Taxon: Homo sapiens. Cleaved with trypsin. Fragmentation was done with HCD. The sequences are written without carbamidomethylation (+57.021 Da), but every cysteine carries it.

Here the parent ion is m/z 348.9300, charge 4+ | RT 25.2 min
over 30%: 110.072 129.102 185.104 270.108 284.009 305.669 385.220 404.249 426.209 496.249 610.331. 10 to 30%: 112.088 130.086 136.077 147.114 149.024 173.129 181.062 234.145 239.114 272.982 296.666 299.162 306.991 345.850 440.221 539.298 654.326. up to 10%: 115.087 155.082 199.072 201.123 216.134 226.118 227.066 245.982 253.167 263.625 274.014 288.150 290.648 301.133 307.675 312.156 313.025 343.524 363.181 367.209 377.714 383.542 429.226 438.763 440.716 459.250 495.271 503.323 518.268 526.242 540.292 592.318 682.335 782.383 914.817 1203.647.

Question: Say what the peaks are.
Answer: [(147.114, "y1 +K"), (385.220, "y3 +HT"), (610.331, "y5 +PQ"), (305.669, "y5++"), (363.181, "y6++ +D"), (782.383, "y7 +G"), (440.221, "y8++ +P"), (518.268, "y9++ +R"), (345.850, "y9+++"), (383.542, "y10+++ +I"), (440.716, "b8++"), (129.102, "y1-H2O"), (130.086, "y1-NH3"), (367.209, "y3-H2O"), (495.271, "y4-H2O"), (592.318, "y5-H2O"), (296.666, "y5-H2O++"), (227.066, "b2-H2O"), (496.249, "b4-H2O"), (270.108, "int. PGD"), (426.209, "int. RPGD"), (110.072, "imm(H)"), (112.088, "imm(R-NH3)")]

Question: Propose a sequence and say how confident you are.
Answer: EDIRPGDPQHTK
Confidence: probable

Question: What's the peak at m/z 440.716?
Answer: For m/z 440.716, the assignment is b8++: the first 8 residues (EDIRPGDP), charge 2+.